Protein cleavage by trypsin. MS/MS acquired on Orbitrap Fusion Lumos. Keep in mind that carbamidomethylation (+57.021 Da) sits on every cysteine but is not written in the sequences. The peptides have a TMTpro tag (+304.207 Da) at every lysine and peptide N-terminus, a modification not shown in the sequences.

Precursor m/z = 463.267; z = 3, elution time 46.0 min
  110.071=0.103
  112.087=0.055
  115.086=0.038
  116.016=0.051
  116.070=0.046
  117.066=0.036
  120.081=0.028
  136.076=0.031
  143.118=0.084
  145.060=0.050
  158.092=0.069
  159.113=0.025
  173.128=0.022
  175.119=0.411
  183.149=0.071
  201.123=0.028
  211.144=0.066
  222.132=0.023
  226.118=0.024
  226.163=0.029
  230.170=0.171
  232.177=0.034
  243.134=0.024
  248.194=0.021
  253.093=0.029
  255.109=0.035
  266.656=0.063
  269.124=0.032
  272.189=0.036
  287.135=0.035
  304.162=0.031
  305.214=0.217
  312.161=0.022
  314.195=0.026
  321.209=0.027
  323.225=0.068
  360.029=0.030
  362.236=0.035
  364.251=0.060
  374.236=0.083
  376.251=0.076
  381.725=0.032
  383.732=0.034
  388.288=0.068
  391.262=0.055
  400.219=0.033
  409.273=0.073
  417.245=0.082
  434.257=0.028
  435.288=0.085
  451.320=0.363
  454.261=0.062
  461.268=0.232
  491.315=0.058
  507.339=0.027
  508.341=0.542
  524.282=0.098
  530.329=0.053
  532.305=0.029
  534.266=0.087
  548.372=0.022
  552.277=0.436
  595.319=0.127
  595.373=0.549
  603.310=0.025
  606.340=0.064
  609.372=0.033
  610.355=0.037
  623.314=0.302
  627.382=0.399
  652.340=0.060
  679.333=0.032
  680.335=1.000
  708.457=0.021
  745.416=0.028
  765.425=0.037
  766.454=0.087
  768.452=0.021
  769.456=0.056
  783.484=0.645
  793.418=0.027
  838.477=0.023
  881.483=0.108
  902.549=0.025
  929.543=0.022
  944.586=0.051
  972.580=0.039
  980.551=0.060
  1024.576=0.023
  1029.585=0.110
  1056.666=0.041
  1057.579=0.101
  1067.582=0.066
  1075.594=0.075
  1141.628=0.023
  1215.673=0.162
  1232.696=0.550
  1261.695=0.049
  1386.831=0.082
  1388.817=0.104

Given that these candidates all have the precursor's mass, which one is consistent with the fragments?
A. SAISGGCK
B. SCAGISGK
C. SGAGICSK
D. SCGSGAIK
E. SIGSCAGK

Selected: B, SCAGISGK.

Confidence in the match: secure
Peak assignments: 451.320 [y(1)], 226.163 [y(1)++], 508.341 [y(2)], 595.373 [y(3)], 708.457 [y(4)], 552.277 [b(2)], 623.314 [b(3)], 680.335 [b(4)], 793.418 [b(5)], 491.315 [y(2)-NH3], 374.236 [y(5)-H2O++], 534.266 [b(2)-H2O], 364.251 [a(1)], 524.282 [a(2)], 595.319 [a(3)], 652.340 [a(4)], 765.425 [a(5)], 305.214 [whole tag]